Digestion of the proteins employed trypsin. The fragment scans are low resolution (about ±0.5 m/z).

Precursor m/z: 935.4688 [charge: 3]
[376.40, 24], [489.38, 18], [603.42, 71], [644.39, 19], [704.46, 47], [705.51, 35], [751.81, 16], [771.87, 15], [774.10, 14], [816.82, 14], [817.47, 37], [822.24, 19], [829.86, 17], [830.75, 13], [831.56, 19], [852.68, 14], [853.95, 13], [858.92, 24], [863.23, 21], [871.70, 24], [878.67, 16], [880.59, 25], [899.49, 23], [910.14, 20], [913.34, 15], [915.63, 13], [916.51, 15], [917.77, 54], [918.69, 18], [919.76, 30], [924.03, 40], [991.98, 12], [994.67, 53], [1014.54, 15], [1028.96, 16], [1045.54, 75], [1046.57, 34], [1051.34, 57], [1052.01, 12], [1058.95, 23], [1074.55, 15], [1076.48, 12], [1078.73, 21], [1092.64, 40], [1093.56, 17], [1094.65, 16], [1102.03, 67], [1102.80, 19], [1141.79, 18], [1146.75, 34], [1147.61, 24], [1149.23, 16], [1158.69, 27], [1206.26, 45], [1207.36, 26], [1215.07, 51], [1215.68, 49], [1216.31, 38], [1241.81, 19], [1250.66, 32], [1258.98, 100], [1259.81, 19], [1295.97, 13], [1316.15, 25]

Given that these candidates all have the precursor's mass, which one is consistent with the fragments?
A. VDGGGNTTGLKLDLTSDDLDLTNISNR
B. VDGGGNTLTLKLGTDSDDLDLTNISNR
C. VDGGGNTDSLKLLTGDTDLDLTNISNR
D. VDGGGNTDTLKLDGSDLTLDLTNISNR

Chosen: D (VDGGGNTDTLKLDGSDLTLDLTNISNR). b and y ion matches: 16 for A, 15 for B, 16 for C and 19 for D.

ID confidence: 99%
Annotated peaks:
  376.40 y3
  489.38 y4
  603.42 y5
  704.46 y6
  829.86 b17^2+
  871.70 b18-18^2+
  880.59 b18^2+
  994.67 y18^2+ or b20^2+
  1045.54 y9 or y19^2+
  1051.34 b21^2+
  1092.64 b22-18^2+
  1102.03 b22^2+
  1146.75 y10
  1147.61 y10 iso1
  1158.69 b23^2+
  1206.26 b24-18^2+
  1215.07 b24^2+
  1241.81 y11-18
  1258.98 b25^2+
  1259.81 y11
  1295.97 y25^2+